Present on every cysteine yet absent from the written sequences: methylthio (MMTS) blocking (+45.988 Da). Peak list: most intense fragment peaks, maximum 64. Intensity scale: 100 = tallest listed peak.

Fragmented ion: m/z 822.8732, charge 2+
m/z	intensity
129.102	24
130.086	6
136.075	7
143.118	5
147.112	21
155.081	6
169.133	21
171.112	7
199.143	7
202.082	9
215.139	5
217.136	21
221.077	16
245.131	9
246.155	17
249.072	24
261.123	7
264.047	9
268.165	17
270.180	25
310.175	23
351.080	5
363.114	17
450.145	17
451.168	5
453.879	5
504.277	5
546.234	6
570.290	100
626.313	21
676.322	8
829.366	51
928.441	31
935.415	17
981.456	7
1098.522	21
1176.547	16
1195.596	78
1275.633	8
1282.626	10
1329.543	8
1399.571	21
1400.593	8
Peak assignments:
147.11 → y1+
310.18 → y2+
570.29 → y4+
829.37 → y7+
928.44 → y8+
1195.60 → y11+
1282.63 → y12+
249.07 → b2+
363.11 → b3+
450.15 → b4+
129.10 → y1-H2O+
130.09 → y1-NH3+
221.08 → a2+
143.12 → internal GL-CO
155.08 → internal PG
171.11 → internal GL
202.08 → internal NS
261.12 → internal PY
264.05 → internal CN
268.17 → internal PGL
270.18 → internal GLV
351.08 → internal CNS
136.08 → immonium Y
Leading candidate: VCNSPGLVGSDPYYK (99%)
Modifications: only the fixed ones | Mass error: -0.3 ppm | Intensity explained: 69% | Bonds covered: 8 of 14 | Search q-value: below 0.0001 | Source protein: DNA repair and recombination protein RDH54 (RDH54, P38086) | Taxon: Saccharomyces cerevisiae | Neutral mass: 1643.732 Da | Stretches of unproven order: V1-C2, P5-L7, G9-D11, P12-Y13

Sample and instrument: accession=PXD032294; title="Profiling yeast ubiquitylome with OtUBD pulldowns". The sample was taken from Saccharomyces cerevisiae. The sample: material: whole cell lysate, affinity pulldown eluate; medium: YPD; time: mid-exponential phase. The sample was digested using trypsin. The mass spectrometer was Q Exactive.